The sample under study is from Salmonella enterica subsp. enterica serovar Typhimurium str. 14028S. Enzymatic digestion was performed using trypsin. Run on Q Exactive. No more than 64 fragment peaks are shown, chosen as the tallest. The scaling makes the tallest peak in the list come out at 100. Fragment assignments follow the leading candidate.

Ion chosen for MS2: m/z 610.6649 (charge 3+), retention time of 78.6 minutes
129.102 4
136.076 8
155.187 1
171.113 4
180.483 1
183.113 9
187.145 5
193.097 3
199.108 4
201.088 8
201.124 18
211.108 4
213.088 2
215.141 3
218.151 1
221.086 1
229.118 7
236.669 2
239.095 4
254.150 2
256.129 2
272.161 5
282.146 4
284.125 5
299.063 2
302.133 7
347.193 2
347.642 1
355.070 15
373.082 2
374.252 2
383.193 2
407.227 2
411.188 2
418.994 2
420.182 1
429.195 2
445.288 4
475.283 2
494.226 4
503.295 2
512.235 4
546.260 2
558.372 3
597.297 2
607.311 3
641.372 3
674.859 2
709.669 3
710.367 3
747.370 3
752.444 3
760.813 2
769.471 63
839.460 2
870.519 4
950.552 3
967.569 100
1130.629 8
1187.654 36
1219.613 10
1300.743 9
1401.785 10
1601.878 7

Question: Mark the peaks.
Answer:
374.252: y3 +ARK
445.288: y4 +A
558.372: y5 +L
769.471: y7 +PN
870.519: y8 +T
967.569: y9 +P
1130.629: y10 +Y
1187.654: y11 +G
1300.743: y12 +I
1401.785: y13 +T
1601.878: y15 +AE
229.118: b2 +EV
429.195: b4 +AE
129.102: y1-H2O
752.444: y7-NH3
475.283: y9-H2O++
211.108: b2-H2O
282.146: b3-H2O
411.188: b4-H2O
512.235: b5-H2O
201.124: a2
272.161: a3
171.113: int(VA)
187.145: int(TI-CO)
199.108: int(PT)
201.088: int(AE)
215.141: int(TI)
284.125: int(AET-H2O)
302.133: int(AET)
136.076: imm Y

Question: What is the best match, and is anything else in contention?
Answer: EVAETIGYPTPNLAARK
Confidence in the match: 0.99